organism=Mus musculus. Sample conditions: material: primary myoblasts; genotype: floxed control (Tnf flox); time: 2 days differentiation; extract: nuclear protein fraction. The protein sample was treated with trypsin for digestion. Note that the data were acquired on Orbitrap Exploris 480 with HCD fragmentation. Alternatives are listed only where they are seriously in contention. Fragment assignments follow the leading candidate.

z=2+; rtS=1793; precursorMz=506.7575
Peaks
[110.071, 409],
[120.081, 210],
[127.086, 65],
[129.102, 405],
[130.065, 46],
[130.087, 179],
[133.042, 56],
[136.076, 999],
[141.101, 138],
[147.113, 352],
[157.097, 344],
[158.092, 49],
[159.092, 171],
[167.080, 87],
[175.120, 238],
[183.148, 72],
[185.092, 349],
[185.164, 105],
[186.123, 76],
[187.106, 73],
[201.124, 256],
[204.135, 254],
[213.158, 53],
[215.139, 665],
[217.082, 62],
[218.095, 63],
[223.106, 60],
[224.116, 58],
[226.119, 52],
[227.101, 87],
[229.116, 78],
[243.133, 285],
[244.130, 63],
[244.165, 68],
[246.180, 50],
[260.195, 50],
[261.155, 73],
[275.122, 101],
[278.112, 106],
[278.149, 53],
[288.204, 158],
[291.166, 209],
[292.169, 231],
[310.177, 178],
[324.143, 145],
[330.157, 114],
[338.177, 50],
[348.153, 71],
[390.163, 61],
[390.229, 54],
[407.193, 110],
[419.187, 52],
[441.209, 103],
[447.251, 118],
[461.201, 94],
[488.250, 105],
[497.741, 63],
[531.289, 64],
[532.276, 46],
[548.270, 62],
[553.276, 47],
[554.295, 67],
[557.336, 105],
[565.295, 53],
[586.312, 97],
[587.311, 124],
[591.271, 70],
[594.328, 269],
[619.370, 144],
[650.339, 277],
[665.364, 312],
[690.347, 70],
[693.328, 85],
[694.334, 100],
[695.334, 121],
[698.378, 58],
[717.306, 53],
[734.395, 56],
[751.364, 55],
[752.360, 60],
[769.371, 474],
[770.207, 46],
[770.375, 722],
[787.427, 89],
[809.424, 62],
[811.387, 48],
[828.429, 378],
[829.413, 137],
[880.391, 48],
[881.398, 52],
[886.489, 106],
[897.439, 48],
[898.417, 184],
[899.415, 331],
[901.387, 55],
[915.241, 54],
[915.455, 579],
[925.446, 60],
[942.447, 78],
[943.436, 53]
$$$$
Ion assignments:
y1 147.113
y2 310.177
y4 554.295
y6 770.375
y7 899.415
b2 243.133
y1-18 129.102
y1-17 130.087
y6-18 752.360
y7-18 881.398
a2 215.139
immonium Y 136.076
Assignment: LESELMYK
ID confidence: 95%
Modified residues: none
Molecular formula: C45H73N9O15S
Calculated mass: 1011.4947 Da
Matched intensity: 29%
Bond coverage: 5 of 7
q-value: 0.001
Protein match: MICAL-like protein 2 (Micall2, Q3TN34)
Residues: 900-907
Further peaks fit a co-eluting peptide: PSYAFGSVGK (2+, m/z 506.76): b2 185.092, y2 204.135, b3 348.153, y6 594.328, y7 665.364, y8 828.429, y9 915.455